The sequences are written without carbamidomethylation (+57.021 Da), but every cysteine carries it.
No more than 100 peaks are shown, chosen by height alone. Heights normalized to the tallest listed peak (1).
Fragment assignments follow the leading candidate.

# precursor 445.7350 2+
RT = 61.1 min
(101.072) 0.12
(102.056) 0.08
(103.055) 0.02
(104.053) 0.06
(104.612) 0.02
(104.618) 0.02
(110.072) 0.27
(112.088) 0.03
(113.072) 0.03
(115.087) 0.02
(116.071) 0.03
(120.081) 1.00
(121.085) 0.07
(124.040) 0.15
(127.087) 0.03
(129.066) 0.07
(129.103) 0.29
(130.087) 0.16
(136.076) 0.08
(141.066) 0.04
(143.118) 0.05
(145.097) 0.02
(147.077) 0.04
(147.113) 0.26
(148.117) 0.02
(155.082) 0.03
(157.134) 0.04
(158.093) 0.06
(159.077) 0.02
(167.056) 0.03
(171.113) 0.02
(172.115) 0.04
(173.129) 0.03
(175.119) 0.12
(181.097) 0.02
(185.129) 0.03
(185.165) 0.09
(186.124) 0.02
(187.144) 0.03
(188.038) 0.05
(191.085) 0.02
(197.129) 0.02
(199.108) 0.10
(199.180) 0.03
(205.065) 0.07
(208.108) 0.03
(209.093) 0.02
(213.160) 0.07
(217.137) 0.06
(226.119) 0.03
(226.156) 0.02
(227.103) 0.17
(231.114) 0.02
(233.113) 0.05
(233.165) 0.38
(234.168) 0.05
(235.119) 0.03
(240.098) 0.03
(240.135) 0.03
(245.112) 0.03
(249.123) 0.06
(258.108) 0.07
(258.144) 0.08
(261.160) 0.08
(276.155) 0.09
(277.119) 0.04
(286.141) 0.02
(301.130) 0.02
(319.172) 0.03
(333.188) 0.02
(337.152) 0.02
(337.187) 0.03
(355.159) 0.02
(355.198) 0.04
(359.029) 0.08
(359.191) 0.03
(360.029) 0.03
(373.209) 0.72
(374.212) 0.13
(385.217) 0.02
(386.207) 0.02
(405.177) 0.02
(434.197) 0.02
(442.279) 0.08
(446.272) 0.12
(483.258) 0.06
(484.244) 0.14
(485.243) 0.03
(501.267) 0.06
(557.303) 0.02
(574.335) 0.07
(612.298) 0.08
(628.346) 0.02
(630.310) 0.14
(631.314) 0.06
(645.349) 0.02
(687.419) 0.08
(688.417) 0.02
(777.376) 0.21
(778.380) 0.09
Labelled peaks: 147.113 is y1; 276.155 is y2; 373.209 is y3; 501.267 is y4; 630.310 is y5; 777.376 is y6; 261.160 is b2; 129.103 is y1-H2O; 130.087 is y1-NH3; 258.144 is y2-H2O; 355.198 is y3-H2O; 483.258 is y4-H2O; 484.244 is y4-NH3; 612.298 is y5-H2O; 233.165 is a2; 199.108 is internal PE-CO; 209.093 is internal PE-H2O; 226.119 is internal QP; 227.103 is internal PE; 240.098 is internal EQ-H2O; 249.123 is internal FE-CO; 258.108 is internal EQ; 277.119 is internal FE; 337.152 is internal EQP-H2O; 355.159 is internal EQP; 405.177 is internal FEQ; 101.072 is Imm-Q; 102.056 is Imm-E; 120.081 is Imm-F; 121.085 is Imm-F isotope; 148.117 is y1 isotope; 234.168 is a2 isotope; 374.212 is y3 isotope; 485.243 is y4-NH3 isotope; 631.314 is y5 isotope; 778.380 is y6 isotope
Ranking:
1) LFEQPEK (99%)
Monoisotopic mass: 889.4545 Da; Precursor mass error: +1.0 ppm; Intensity explained: 64%; Bonds covered: 6 of 6; From protein: Exodeoxyribonuclease III (xth_1, A0ABR4REZ5); Position in protein: 193-199; Taxon: Bordetella bronchiseptica; Measured neutral mass: 889.455 Da; Order not shown by the fragments: none

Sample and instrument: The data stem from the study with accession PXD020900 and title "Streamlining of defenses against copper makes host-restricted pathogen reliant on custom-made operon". The sample is from Bordetella bronchiseptica. Sample conditions: material: cells; medium: Stainer-Scholte medium. The enzyme used for digestion was trypsin. The mass spectrometer was Q Exactive.